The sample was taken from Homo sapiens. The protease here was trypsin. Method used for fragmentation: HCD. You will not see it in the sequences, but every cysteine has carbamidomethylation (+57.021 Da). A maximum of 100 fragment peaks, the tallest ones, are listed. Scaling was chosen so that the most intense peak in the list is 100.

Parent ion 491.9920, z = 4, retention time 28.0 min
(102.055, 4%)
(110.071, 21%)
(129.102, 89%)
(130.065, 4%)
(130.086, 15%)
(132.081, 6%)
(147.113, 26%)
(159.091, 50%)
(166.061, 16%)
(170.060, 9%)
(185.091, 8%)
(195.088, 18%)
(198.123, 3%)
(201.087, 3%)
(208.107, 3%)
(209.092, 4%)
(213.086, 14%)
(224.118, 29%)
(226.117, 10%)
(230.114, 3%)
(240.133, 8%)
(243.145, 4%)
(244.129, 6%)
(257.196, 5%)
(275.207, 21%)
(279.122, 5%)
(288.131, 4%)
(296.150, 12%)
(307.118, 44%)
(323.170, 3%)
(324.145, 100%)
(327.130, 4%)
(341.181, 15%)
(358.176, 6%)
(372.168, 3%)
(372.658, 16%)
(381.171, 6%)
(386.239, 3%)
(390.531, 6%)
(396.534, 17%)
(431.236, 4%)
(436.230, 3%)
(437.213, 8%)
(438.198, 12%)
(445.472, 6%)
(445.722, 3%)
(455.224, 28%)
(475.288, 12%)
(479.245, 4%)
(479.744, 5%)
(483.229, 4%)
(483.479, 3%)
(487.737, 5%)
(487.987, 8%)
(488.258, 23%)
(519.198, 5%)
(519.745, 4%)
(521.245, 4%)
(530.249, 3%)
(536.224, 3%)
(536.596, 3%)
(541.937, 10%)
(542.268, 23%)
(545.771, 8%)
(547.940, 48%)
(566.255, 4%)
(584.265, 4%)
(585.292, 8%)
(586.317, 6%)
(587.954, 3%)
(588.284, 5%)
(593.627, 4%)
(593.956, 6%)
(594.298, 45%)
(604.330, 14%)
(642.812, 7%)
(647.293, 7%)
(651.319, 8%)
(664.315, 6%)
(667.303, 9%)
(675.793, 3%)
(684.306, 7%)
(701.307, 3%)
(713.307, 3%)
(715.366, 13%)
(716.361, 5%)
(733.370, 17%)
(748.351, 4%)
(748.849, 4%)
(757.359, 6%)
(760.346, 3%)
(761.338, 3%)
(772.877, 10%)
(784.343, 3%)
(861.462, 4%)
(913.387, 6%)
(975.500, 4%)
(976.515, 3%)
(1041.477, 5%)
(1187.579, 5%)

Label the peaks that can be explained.
imm(E) 102.055; imm(H) 110.071; y1-H2O 129.102; y1-NH3 130.086; y1 147.113; imm(W) 159.091; PD-CO internal 185.091; EA internal 201.087; PD internal 213.086; KN internal 243.145; DK internal 244.129; y2-H2O 257.196; y2 275.207; a2 296.150; b2 324.145; NPD internal 327.130; PDK internal 341.181; b6-NH3^2 381.171; y3-H2O 386.239; y10^3 396.534; y7^2 431.236; y15^4 445.472; y15^4 13C 445.722; PDKN internal 455.224; y4 475.288; y8-NH3^2 479.744; parent-NH3^4 487.737; parent-NH3^4 13C 487.987; y8^2 488.258; b4 536.224; y9^2 545.771; y14^3 547.940; PDNKE internal 584.265; y10-H2O^2 585.292; y5-H2O 586.317; y15^3 593.627; y15^3 13C 593.956; y10^2 594.298; y5 604.330; y11-NH3^2 642.812; b5-NH3 647.293; y11^2 651.319; b5 664.315; PDKNPD internal 667.303; PDNKEE internal 713.307; y12^2 715.366; y6 733.370; b6-H2O 760.346; b6-NH3 761.338; y13^2 772.877; y7 861.462; y8 975.500; y10 1187.579

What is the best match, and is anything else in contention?
WHPDKNPDNKEEAEKK
How sure: 99%